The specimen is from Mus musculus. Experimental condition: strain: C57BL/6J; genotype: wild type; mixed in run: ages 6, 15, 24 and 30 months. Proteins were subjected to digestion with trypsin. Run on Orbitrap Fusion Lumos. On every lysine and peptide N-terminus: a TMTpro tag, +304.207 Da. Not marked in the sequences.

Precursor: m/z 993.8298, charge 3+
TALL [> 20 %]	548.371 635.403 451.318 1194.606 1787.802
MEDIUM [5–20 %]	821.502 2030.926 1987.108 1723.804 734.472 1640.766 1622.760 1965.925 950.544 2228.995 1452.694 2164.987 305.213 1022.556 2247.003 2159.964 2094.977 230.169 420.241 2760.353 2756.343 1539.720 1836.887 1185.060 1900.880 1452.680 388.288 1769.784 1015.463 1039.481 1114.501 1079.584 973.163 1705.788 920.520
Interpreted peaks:
  451.318 y1
  548.371 y2
  635.403 y3
  734.472 y4
  821.502 y5
  950.544 y6
  420.241 b1
  1022.556 b6
  1079.584 b7
  1194.606 b8
  1452.694 b10
  1539.720 b11
  1640.766 b12
  1787.802 b13
  1900.880 b14
  1015.463 b15(2+)
  1836.887 y14-64
  1622.760 b12-18
  1723.804 b13-64
  1769.784 b13-18
  1965.925 b15-64
  2094.977 b16-64
  2228.995 b17-17
  1114.501 b17-18(2+)
  305.213 cleaved tag
Top hit: DRFGLEGDEESTM[Oxidation]LEESVSPK (confidence 99%)
Calculated monoisotopic mass: 2978.4676 Da
Precursor mass error: -0.0 ppm
Bonds covered: 15 of 20
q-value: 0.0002
Measured neutral mass: 2978.468 Da